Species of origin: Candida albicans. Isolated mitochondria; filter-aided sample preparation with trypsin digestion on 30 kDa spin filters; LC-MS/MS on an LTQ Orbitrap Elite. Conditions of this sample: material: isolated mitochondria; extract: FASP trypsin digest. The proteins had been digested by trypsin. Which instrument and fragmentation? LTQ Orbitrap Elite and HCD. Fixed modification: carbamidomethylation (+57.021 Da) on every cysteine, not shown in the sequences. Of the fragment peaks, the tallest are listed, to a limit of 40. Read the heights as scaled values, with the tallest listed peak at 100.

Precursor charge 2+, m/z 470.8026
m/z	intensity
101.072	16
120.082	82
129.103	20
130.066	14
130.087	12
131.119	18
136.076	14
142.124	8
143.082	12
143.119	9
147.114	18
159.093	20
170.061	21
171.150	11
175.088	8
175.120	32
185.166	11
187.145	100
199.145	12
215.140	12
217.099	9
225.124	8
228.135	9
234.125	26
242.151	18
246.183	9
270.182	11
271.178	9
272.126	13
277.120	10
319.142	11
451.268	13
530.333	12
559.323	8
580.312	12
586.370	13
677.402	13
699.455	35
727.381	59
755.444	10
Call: LQLNILAR
Confidence in the match: 90%
PTMs: none | Formula: C42H77N13O11 | Calculated monoisotopic mass: 939.5866 Da | Precursor error: +4.4 ppm | Matched intensity: 18% | Backbone bonds with an ion: 3 of 7 | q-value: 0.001
Marked peaks:
- 101.072: immonium Q
- 175.120: y1
- 225.124: b2-17
- 242.151: b2
- 451.268: b4-18
- 586.370: y5
- 699.455: y6